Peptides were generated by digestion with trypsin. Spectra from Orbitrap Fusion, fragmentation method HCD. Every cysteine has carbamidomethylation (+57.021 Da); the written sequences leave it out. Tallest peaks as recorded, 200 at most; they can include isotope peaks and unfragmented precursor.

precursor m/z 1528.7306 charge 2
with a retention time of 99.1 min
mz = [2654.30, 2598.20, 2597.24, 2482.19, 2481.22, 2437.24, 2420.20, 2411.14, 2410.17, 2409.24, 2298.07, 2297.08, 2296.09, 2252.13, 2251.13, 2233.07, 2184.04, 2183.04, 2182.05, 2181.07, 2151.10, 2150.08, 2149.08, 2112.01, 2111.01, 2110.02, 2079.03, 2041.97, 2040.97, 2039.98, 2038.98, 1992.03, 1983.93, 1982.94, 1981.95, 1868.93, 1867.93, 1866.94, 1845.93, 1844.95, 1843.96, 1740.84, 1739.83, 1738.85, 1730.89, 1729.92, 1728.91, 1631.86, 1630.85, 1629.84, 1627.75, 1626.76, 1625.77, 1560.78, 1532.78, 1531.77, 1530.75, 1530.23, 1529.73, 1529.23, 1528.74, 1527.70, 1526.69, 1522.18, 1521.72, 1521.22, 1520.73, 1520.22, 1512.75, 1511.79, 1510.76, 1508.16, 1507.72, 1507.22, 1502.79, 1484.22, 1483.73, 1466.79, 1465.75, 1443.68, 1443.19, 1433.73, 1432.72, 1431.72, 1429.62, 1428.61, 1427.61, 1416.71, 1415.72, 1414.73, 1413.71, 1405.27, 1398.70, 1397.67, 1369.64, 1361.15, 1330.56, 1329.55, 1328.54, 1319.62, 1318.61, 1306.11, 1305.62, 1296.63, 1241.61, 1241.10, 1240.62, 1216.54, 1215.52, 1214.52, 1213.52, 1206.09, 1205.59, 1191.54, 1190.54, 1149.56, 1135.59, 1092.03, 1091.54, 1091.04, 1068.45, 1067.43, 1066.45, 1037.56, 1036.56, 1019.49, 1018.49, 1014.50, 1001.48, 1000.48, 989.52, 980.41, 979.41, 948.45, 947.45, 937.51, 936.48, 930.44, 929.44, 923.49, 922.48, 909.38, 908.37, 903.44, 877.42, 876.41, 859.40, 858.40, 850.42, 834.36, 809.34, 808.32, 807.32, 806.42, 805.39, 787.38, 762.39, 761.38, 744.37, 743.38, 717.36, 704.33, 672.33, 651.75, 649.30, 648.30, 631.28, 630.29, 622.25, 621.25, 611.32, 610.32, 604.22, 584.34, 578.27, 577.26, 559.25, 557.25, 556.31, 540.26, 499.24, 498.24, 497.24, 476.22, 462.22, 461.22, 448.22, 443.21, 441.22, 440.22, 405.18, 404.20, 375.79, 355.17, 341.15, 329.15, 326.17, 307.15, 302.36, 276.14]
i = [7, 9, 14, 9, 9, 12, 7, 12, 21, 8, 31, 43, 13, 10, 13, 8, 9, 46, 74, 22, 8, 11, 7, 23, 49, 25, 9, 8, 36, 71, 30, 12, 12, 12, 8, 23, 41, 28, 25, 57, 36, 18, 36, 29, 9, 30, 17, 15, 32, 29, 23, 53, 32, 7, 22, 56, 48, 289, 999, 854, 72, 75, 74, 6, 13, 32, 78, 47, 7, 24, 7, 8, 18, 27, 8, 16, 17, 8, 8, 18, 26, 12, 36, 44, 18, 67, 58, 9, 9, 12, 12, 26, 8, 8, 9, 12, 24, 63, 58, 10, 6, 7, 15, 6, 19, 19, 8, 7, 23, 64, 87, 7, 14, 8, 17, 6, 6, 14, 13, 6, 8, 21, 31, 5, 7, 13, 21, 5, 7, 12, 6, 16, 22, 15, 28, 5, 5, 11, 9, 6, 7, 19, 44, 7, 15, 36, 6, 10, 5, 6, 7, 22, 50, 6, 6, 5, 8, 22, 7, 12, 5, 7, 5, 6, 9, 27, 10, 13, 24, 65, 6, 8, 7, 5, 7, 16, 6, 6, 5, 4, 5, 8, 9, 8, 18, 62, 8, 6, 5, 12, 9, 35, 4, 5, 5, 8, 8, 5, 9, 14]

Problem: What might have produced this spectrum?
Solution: TAFQEALDAAGDKLVVVDFSATWCGPCK [firm]

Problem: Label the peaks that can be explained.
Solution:
ion	m/z
int FQ	276.14
y2	307.15
int QEA	329.15
y3	404.20
y4-H2O	443.21
b4	448.22
y4	461.22
y4 13C	462.22
int AFQE	476.22
b5-H2O	559.25
b5	577.26
b5 13C	578.27
y5-NH3	604.22
y5	621.25
y5 13C	622.25
b6-H2O	630.29
b6-NH3	631.28
b6	648.30
b6 13C	649.30
b7-H2O	743.38
b7-H2O 13C	744.37
b7	761.38
b7 13C	762.39
b16-H2O(2+)	806.42
y6	807.32
y6 13C	808.32
b8-H2O	858.40
b8-H2O 13C	859.40
b8	876.41
b8 13C	877.42
y7	908.37
y7 13C	909.38
b18(2+)	922.48
b9-H2O	929.44
b9-NH3	930.44
b9	947.45
b9 13C	948.45
y8	979.41
y8 13C	980.41
b10-H2O	1000.48
b10-H2O 13C	1001.48
b10	1018.49
b10 13C	1019.49
y9	1066.45
y20(2+)	1091.04
y20(2+) 13C	1091.54
b12	1190.54
b12 13C	1191.54
y10	1213.52
y10 13C	1214.52
y10 13C2	1215.52
y23(2+)	1240.62
y24-NH3(2+)	1296.63
b13	1318.61
y11	1328.54
y11 13C	1329.55
y11 13C2	1330.56
b14-H2O	1413.71
b14-H2O 13C	1414.73
b14-H2O 13C2	1415.72
y12	1427.61
y12 13C	1428.61
y12 13C2	1429.62
b14	1431.72
b14 13C	1432.72
b14 13C2	1433.73
prec-NH3(2+)	1520.22
prec-NH3(2+) 13C	1520.73
prec-NH3(2+) 13C2	1521.22
prec-NH3(2+) 13C3	1521.72
y13	1526.69
y13 13C	1527.70
prec(2+)	1528.74
y14	1625.77
y14 13C	1626.76
y14 13C2	1627.75
b16	1629.84
b16 13C	1630.85
b16 13C2	1631.86
b17	1728.91
b17 13C	1729.92
y15	1738.85
b18	1843.96
y16	1866.94
y16 13C	1867.93
y16 13C2	1868.93
y17	1981.95
y17 13C	1982.94
y17 13C2	1983.93
y18	2038.98
y18 13C	2039.98
y18 13C2	2040.97
y18 13C3	2041.97
y19	2110.02
y19 13C	2111.01
y19 13C2	2112.01
b21	2149.08
b21 13C	2150.08
b21 13C2	2151.10
y20	2181.07
b22-NH3	2233.07
y21	2296.09